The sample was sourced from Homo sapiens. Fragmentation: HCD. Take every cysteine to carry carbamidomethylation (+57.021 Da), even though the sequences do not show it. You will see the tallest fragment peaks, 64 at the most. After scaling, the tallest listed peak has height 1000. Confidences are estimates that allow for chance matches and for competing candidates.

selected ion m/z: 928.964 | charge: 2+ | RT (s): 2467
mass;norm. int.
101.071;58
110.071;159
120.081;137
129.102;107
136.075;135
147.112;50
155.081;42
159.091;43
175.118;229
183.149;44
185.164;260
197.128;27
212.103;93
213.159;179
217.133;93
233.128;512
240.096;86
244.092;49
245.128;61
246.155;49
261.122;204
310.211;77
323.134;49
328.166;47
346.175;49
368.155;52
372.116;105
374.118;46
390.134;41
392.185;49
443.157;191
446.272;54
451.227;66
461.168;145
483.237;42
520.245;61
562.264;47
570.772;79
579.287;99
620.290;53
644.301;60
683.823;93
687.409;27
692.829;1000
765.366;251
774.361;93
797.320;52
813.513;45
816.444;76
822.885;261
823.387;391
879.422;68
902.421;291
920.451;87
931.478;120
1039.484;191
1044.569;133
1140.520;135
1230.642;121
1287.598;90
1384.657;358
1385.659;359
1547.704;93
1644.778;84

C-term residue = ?
Arginine [R].

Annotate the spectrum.
| m/z | ion |
|---|---|
| 175.118 | y(1)+ |
| 451.227 | y(3)+ |
| 579.287 | y(4)+ |
| 765.366 | y(5)+ |
| 902.421 | y(6)+ |
| 1039.484 | y(7)+ |
| 520.245 | y(7)++ |
| 1140.520 | y(8)+ |
| 570.772 | y(8)++ |
| 1287.598 | y(9)+ |
| 644.301 | y(9)++ |
| 1384.657 | y(10)+ |
| 692.829 | y(10)++ |
| 1547.704 | y(11)+ |
| 774.361 | y(11)++ |
| 1644.778 | y(12)+ |
| 822.885 | y(12)++ |
| 879.422 | y(13)++ |
| 213.159 | b(2)+ |
| 310.211 | b(3)+ |
| 562.264 | y(4)-NH3+ |
| 683.823 | y(10)-H2O++ |
| 185.164 | a(2)+ |
| 920.451 | precursor-NH3++ |
| 217.133 | internal-PF-CO |
| 233.128 | internal-PY-CO |
| 245.128 | internal-PF |
| 261.122 | internal-PY |
| 328.166 | internal-PFT-H2O |
| 346.175 | internal-PFT |
| 620.290 | internal-PFTHH |
| 101.071 | immonium Q |
| 110.071 | immonium H |
| 120.081 | immonium F |
| 136.075 | immonium Y |
| 159.091 | immonium W |
| 823.387 | y(12)++ 13C |
| 1385.659 | y(10)+ 13C |

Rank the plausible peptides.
{"VLPYPFTHHWQFER": "confident"}

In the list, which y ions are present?
y1, y3, y4, y5, y6, y7, y8, y9, y10, y11, y12 and y13.